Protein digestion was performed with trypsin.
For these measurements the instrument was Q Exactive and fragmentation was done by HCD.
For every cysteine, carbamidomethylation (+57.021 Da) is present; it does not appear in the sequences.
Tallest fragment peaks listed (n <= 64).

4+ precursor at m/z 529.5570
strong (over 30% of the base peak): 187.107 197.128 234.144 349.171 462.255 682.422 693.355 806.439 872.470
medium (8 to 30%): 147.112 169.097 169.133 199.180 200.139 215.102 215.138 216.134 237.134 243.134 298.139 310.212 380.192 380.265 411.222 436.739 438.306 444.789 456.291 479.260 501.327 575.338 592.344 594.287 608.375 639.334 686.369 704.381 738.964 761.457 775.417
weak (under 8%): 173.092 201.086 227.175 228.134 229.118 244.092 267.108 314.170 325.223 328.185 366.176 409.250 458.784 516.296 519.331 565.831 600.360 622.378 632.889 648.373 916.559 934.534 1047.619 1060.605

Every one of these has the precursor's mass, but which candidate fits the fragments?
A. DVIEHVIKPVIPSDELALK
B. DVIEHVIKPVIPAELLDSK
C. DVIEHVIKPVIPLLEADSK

B
b and y ions that find a matching peak: 14 for A, 19 for B and 16 for C.

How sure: 99%
Marked peaks:
ion	m/z
a2	187.11
y2	234.14
y4	462.26
y3	349.17
b7	806.44
b6	693.36
internal PV	197.13
y8	872.47
internal PV-CO	169.13
y5	575.34
internal PAE	298.14
b2	215.10
internal PA	169.10
y6	704.38
internal VIKP	438.31
y8^2+	436.74
b5	594.29
y7	775.42
internal IEH	380.19
y1	147.11
internal VIEH	479.26
internal IPAE	411.22
internal LL-CO	199.18
internal PVI	310.21
y2-H2O	216.13
internal IE	243.13
y14^2+	761.46
internal IE-CO	215.14
y6-H2O	686.37
internal PAELLD	639.33
internal HV	237.13
internal KPV	325.22
internal LL	227.18
internal EH	267.11
b3	328.19
internal LD	229.12
internal EHV	366.18
b9^2+	516.30
b10^2+	565.83
b11^2+	622.38
internal AE	201.09
b8	934.53
internal AE-CO	173.09
internal AEL	314.17